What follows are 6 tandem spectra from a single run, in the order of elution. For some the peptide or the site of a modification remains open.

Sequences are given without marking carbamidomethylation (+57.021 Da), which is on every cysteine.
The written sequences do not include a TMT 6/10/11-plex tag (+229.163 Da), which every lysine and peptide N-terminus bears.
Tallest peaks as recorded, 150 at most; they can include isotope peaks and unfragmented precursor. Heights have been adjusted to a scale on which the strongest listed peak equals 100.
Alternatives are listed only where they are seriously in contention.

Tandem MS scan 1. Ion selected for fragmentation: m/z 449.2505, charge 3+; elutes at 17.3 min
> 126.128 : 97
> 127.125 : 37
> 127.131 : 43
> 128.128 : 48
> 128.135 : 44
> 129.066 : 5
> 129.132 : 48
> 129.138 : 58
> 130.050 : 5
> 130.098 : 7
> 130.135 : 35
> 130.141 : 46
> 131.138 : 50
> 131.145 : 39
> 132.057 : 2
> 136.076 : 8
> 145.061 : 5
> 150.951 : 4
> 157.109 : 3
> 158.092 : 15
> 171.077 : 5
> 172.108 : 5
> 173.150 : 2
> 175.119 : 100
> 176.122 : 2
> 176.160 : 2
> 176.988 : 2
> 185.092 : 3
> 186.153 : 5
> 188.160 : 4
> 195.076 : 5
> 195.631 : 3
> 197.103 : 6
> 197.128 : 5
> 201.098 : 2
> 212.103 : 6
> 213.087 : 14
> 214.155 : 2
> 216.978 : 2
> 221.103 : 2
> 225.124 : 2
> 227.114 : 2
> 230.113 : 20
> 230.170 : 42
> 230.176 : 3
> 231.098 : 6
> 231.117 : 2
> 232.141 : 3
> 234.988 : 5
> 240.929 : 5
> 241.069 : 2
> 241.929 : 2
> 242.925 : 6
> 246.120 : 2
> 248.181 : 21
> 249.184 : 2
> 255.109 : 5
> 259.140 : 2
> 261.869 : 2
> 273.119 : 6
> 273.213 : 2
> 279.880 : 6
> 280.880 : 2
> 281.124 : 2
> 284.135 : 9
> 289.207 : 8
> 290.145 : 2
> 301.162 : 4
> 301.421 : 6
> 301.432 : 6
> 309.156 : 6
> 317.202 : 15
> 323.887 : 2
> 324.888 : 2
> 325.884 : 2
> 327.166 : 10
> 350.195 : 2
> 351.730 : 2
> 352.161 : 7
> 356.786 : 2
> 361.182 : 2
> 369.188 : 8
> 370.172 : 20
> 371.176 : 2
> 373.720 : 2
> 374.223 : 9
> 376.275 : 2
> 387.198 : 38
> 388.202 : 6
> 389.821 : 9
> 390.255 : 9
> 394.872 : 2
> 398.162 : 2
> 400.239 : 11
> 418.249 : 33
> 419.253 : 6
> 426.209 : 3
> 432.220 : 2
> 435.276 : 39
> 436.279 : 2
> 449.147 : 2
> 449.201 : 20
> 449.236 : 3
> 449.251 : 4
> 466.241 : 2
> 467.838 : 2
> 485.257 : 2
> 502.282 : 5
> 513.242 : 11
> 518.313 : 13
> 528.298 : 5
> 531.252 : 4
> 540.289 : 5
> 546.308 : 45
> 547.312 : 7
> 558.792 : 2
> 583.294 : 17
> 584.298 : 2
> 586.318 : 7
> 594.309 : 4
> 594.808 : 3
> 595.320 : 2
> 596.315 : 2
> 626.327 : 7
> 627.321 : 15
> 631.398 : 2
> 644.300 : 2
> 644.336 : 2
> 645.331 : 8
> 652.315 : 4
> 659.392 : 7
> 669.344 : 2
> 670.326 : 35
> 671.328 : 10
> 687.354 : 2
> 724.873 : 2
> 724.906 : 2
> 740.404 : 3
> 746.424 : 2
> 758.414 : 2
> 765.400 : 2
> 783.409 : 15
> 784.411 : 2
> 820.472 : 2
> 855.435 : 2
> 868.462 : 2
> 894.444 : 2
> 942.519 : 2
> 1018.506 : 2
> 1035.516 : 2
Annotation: 175.119: y1; 290.145: y2; 387.198: y3; 687.354: y6; 317.202: b1; 418.249: b2; 546.308: b3; 659.392: b4; 746.424: b5; 586.318: b9++; 157.109: y1-H2O; 158.092: y1-NH3; 273.119: y2-NH3; 369.188: y3-H2O; 370.172: y3-NH3; 583.294: y5-NH3; 669.344: y6-H2O; 670.326: y6-NH3; 783.409: y7-NH3; 400.239: b2-H2O; 528.298: b3-H2O; 942.519: b7-NH3; 289.207: a1; 390.255: a2; 518.313: a3; 631.398: a4; 449.251: p+++; 145.061: int. SG; 185.092: int. PD-CO; 212.103: int. TQ-H2O; 213.087: int. PD; 230.113: int. TQ; 301.162: int. SGR; 426.209: int. GRPD; 230.170: tag ion; 126.128: reporter; 127.125: reporter; 127.131: reporter; 128.128: reporter; 128.135: reporter; 129.132: reporter; 129.138: reporter; 130.135: reporter; 130.141: reporter; 131.138: reporter; 131.145: reporter; 176.122: y1 M+1; 371.176: y3-NH3 M+1; 388.202: y3 M+1; 419.253: b2 M+1; 547.312: b3 M+1; 584.298: y5-NH3 M+1; 671.328: y6-NH3 M+1; 784.411: y7-NH3 M+1
Ranked matches:
#1 STQLSGRPDR, probability 95%

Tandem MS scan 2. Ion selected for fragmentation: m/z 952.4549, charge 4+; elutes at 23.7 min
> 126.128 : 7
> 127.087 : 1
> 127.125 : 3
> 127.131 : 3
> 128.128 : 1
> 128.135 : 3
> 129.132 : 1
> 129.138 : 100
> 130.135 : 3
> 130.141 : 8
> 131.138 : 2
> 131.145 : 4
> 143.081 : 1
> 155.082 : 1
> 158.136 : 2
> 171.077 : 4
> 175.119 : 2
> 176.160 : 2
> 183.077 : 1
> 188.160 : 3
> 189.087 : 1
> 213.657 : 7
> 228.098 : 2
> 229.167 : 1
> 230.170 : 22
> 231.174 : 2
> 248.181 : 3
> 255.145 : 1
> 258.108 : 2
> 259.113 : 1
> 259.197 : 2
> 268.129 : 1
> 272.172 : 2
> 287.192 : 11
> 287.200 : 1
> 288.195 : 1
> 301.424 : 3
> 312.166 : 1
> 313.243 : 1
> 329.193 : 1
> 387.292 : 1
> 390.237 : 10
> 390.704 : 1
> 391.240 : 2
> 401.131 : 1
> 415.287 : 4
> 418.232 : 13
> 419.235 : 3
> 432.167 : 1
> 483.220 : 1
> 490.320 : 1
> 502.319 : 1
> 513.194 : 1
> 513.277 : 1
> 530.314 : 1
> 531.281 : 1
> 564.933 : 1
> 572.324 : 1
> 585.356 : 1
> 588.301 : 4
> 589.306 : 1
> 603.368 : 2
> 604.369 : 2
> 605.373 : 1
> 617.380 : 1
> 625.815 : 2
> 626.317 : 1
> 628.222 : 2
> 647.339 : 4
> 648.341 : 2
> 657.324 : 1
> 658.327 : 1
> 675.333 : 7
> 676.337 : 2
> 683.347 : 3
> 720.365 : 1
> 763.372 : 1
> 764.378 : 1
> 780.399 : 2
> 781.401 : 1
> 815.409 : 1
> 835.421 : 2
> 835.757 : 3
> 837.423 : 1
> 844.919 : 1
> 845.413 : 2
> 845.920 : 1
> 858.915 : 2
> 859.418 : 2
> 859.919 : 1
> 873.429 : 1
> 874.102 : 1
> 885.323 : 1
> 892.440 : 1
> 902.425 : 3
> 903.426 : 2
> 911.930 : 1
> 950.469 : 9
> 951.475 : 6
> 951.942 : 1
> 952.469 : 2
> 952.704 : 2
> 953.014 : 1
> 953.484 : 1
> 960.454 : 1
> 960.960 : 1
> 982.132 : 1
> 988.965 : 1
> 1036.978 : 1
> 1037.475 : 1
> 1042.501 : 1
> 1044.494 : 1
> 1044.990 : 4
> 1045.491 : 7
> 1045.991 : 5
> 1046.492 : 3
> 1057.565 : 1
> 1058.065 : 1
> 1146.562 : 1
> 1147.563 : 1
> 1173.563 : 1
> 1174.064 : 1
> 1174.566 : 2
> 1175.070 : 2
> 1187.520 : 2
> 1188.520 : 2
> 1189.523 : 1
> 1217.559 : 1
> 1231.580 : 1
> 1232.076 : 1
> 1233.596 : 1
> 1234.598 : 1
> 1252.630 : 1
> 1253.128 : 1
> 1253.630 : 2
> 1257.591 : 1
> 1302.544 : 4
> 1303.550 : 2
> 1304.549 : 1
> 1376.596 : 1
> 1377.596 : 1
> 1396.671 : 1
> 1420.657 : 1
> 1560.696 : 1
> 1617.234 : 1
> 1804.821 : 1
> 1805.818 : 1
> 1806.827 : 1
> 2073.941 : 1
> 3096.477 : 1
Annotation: no ion series assigned
Ranked matches: unidentified

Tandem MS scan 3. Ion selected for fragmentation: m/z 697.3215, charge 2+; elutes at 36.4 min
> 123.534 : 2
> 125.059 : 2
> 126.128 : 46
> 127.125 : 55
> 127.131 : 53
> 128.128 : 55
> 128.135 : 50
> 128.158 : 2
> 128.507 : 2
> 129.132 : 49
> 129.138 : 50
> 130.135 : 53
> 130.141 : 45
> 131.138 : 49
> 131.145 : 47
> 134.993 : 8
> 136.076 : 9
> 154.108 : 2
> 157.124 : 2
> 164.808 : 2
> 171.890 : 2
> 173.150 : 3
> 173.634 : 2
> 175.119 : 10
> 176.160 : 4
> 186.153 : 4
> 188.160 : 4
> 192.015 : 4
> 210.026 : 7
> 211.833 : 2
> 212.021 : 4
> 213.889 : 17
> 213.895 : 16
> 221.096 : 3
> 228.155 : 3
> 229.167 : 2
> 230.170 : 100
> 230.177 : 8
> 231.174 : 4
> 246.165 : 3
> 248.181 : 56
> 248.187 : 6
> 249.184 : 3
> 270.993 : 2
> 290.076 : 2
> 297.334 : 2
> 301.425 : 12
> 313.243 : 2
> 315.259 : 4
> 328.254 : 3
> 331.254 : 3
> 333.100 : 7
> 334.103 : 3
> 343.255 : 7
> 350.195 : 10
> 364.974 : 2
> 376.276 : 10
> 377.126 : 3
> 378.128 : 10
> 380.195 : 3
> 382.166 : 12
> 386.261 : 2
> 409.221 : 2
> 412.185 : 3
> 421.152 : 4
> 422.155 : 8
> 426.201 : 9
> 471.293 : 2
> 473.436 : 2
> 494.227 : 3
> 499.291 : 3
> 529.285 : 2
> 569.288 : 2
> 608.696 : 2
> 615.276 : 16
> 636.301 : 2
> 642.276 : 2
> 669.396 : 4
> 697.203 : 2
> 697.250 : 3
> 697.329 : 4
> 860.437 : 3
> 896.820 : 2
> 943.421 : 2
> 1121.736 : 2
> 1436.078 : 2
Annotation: no ion series assigned
Ranked matches: no confident match

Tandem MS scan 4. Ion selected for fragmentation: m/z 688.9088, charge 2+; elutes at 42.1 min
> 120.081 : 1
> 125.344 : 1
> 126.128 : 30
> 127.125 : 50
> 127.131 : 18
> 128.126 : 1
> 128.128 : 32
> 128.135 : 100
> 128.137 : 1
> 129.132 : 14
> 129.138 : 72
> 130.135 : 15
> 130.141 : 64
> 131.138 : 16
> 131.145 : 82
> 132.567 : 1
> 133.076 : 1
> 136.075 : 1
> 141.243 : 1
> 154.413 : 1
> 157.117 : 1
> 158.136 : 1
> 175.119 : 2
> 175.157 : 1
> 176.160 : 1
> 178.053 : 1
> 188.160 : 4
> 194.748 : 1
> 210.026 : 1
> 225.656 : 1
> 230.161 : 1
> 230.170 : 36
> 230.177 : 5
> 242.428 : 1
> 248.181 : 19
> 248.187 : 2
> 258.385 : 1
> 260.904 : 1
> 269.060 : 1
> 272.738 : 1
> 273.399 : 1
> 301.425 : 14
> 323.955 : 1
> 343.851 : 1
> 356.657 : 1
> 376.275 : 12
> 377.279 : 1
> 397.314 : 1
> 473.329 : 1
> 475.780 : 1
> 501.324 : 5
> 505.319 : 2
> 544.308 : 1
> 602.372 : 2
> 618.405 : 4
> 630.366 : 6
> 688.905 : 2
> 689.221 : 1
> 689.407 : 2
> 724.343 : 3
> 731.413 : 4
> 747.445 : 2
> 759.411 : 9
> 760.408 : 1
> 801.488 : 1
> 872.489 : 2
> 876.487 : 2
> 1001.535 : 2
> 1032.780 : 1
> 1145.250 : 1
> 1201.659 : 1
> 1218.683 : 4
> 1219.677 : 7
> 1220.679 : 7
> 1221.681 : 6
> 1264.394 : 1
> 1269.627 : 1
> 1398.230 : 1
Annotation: 376.275: y1; 505.319: y2; 618.405: y3; 747.445: y4; 876.487: y5; 501.324: b3; 630.366: b4; 759.411: b5; 872.489: b6; 1001.535: b7; 473.329: a3; 602.372: a4; 731.413: a5; 688.905: p++; 230.170: tag ion; 126.128: reporter; 127.125: reporter; 127.131: reporter; 128.126: reporter; 128.128: reporter; 128.135: reporter; 128.137: reporter; 129.132: reporter; 129.138: reporter; 130.135: reporter; 130.141: reporter; 131.138: reporter; 131.145: reporter; 377.279: y1 M+1; 689.407: p++ M+1; 760.408: b5 M+1
Ranked matches:
#1 GLTEEIEK, probability 30%
#2 GLTEEEIK, probability 15%
Two adjacent residues could be the other way round.

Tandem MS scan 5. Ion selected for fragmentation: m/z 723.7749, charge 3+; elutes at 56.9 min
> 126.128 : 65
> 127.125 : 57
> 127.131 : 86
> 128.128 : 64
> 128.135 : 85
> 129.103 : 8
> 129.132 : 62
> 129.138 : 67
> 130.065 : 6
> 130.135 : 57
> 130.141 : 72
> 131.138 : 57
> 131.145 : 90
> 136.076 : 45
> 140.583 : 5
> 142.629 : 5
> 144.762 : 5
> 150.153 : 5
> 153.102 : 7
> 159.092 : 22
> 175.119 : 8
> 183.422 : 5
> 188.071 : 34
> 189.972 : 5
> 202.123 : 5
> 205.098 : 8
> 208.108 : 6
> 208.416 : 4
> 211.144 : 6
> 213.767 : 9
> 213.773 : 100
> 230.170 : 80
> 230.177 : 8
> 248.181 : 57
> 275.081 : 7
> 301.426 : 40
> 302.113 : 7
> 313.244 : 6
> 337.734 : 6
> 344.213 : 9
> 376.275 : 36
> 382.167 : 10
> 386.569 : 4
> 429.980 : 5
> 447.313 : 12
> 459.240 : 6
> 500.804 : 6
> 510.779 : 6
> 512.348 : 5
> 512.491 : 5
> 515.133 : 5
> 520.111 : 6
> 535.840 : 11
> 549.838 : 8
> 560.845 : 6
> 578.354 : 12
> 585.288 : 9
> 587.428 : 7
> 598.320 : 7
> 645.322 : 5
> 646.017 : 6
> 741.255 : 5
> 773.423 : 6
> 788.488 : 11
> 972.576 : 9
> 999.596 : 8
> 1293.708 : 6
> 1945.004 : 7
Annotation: 376.275: y1; 447.313: y2; 578.354: y3; 788.488: y5; 972.576: y7; 587.428: b1; 337.734: b2++; 999.596: b6; 549.838: b7++; 230.170: tag ion; 126.128: reporter; 127.125: reporter; 127.131: reporter; 128.128: reporter; 128.135: reporter; 129.132: reporter; 129.138: reporter; 130.135: reporter; 130.141: reporter; 131.138: reporter; 131.145: reporter
Ranked matches:
#1 KSPGNGVVPSPLMAK, probability 90%

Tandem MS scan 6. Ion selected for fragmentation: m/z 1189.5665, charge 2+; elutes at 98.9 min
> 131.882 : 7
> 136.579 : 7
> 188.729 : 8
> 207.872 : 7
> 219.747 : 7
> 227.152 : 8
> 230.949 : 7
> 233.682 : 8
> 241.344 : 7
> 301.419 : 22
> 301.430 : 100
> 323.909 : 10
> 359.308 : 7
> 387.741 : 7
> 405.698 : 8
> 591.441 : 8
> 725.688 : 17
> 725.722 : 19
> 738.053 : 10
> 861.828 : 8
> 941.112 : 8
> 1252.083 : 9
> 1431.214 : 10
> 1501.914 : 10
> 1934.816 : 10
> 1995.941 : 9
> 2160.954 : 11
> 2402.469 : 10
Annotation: no ion series assigned
Ranked matches: none found

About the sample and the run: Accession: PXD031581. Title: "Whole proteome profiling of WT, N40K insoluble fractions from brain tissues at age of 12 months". Source organism: Mus musculus. Insoluble proteome of hippocampus from 12-month-old wild-type and N40K transgenic mice (splicing-related Alzheimer's disease model) was profiled to find protein changes in insoluble fractions. Samples were TMT-multiplexed and fractionated by basic pH reverse-phase chromatography before LC-MS/MS. Sample conditions: run type: fraction series; material: hippocampus; time: 12 months of age; extract: RIPA-insoluble fraction (8 M urea, 2% SDS); tmt mix: wild type and N40K transgenic; fraction: 32. Cleaved with trypsin. The instrument in this experiment was Q Exactive HF; ions were fragmented by HCD.